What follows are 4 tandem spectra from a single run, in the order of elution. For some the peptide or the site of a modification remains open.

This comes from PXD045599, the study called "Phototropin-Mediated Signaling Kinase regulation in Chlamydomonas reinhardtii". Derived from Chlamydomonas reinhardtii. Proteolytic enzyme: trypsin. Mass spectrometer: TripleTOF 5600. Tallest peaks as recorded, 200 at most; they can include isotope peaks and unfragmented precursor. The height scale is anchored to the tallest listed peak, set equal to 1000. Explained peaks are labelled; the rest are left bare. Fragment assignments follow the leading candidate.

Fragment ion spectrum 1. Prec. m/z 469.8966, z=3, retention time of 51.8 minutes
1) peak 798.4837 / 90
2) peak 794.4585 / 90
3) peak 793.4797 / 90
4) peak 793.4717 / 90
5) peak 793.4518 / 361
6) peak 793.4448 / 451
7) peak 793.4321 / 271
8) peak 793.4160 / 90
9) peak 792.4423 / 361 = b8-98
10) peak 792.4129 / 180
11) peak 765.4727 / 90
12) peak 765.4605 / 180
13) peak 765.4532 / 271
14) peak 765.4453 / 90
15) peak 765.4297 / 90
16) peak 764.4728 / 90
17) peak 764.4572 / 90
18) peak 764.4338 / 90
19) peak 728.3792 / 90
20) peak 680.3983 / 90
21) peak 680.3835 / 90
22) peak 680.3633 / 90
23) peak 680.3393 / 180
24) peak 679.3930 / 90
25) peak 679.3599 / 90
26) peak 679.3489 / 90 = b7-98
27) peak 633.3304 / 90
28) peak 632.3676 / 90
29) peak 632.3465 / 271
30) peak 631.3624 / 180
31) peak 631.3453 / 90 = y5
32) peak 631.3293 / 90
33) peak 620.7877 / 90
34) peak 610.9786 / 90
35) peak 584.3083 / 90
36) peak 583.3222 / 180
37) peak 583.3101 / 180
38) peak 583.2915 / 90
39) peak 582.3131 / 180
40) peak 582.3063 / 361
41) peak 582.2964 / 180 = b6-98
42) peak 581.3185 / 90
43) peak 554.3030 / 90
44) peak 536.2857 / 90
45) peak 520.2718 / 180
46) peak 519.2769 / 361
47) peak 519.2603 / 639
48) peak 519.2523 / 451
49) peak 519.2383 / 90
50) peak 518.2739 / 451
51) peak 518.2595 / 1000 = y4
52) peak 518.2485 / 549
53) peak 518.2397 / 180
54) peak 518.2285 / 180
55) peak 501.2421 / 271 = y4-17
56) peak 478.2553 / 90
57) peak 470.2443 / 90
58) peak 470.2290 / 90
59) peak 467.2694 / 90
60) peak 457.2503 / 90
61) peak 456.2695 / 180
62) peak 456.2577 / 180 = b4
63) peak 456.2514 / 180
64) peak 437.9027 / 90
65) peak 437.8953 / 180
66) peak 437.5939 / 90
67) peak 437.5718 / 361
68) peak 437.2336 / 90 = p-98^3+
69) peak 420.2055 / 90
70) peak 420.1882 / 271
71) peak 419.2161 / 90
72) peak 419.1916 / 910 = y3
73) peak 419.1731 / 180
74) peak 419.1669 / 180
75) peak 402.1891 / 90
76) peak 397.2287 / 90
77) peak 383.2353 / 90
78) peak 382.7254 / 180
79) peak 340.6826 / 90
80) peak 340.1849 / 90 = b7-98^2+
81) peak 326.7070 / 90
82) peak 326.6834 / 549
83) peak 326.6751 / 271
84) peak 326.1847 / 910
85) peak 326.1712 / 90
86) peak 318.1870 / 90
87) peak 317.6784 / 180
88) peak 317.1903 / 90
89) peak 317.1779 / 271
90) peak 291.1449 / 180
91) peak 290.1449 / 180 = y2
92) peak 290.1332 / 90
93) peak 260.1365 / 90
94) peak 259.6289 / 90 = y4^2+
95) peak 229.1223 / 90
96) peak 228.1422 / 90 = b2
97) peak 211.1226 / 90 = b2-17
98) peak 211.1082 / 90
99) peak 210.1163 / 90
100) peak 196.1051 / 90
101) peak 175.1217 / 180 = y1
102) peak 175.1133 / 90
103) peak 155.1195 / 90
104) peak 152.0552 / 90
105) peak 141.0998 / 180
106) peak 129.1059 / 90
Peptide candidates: {"ARLDGS(ph)PLVEDR": "95%"}
Mods: phosphorylation on S6
Precursor mass error: +8.8 ppm
Backbone bonds with an ion: 7 of 11
Protein's organism: Chlamydomonas reinhardtii

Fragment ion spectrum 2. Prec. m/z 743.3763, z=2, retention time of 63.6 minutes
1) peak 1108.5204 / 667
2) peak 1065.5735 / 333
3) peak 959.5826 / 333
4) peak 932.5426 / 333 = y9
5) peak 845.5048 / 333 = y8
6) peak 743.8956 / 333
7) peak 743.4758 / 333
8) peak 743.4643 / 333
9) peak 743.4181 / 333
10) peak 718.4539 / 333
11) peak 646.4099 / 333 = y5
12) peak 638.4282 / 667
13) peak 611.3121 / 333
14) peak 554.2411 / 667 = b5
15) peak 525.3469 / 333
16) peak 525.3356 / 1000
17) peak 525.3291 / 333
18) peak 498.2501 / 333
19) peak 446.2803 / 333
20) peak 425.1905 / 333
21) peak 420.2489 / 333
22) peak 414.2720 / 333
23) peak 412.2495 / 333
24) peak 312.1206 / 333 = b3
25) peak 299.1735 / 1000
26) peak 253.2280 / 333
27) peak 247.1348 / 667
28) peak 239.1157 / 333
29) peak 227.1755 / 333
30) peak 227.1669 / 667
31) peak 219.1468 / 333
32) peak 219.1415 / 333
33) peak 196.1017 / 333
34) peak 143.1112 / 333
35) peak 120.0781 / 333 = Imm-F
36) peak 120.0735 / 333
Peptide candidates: {"(pyro)-QAEIESGAAFVRPK": "30%"}

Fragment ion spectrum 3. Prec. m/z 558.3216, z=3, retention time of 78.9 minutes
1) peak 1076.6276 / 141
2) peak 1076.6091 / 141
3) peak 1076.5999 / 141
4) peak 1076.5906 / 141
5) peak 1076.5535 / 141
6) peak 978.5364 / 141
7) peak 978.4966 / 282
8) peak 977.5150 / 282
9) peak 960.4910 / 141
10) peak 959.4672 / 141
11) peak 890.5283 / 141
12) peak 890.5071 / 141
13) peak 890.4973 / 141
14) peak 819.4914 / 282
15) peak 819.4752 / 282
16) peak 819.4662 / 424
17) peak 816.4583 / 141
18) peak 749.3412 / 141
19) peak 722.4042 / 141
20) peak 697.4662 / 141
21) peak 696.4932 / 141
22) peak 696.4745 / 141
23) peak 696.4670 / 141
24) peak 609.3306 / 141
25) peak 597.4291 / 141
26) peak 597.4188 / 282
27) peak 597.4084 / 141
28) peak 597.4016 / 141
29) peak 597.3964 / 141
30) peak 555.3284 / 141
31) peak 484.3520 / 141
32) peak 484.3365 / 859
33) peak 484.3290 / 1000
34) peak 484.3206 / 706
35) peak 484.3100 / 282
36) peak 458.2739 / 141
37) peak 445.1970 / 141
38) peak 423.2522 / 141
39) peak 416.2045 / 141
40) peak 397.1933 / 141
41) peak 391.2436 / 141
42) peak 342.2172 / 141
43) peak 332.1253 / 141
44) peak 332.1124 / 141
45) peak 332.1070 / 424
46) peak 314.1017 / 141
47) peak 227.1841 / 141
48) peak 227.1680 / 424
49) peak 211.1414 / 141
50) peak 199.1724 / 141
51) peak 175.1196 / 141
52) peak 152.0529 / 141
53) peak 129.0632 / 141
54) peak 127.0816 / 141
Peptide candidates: unknown

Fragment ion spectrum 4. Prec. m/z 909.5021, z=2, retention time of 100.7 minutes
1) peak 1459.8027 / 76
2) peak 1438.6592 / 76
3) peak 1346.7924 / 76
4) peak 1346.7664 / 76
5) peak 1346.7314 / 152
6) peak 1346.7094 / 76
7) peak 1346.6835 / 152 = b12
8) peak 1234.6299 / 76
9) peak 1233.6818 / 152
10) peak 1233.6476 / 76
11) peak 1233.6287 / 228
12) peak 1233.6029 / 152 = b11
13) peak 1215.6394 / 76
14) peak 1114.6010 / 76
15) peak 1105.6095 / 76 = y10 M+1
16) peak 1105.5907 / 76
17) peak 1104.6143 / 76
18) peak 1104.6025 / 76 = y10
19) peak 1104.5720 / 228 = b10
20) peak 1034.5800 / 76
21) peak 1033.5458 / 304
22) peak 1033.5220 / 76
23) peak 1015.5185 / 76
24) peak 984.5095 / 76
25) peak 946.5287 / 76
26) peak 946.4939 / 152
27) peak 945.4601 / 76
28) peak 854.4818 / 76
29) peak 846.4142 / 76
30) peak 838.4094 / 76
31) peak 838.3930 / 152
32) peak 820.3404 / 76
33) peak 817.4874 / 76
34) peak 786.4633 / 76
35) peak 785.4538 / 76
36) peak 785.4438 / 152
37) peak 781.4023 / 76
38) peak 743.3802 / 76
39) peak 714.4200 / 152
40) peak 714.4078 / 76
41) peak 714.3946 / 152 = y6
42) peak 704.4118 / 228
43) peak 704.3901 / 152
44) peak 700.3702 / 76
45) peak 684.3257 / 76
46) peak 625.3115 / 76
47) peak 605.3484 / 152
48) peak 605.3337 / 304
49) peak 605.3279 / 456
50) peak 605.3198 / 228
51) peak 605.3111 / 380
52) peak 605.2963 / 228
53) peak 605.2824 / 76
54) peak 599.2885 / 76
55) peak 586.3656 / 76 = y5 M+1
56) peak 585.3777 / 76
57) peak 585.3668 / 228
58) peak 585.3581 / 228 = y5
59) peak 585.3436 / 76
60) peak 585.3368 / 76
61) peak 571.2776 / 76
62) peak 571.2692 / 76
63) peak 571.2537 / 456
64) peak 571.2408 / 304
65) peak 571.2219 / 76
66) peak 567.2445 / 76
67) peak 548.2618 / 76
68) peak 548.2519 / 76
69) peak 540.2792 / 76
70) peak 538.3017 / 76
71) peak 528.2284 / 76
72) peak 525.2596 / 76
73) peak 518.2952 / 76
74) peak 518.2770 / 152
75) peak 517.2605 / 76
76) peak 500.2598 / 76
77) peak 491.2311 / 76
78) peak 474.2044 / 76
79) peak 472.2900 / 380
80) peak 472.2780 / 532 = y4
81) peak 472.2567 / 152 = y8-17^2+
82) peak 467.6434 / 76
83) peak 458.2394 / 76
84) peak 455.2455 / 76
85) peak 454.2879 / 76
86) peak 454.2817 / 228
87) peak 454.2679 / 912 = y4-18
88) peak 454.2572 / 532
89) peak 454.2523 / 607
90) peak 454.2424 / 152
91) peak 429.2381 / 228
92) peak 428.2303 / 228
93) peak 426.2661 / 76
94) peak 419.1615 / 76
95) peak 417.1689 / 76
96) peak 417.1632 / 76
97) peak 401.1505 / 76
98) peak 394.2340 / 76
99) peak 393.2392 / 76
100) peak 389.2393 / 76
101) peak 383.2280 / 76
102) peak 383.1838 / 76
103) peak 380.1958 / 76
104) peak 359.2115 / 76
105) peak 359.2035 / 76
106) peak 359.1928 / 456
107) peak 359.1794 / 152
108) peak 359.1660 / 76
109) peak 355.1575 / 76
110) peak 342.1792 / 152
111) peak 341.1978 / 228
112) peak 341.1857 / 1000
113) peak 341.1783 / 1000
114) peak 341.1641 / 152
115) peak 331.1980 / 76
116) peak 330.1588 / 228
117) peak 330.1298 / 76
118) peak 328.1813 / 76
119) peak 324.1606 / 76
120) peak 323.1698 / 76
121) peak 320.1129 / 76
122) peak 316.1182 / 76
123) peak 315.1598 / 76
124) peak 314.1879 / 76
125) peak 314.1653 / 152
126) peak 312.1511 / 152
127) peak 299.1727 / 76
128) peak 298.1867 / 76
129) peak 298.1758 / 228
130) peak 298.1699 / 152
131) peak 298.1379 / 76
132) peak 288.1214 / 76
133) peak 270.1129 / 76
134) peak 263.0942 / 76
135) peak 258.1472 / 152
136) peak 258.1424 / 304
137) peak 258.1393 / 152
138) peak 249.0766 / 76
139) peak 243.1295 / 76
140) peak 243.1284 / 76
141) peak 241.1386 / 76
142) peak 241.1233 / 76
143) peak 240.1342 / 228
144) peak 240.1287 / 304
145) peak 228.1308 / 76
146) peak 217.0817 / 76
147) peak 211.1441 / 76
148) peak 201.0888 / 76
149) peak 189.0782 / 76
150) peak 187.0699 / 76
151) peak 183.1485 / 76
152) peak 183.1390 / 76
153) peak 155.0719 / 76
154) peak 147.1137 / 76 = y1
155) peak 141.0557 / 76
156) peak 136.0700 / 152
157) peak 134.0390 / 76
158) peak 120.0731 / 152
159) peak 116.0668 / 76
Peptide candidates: {"LLDRDTSGFVELPEVK": "25%"}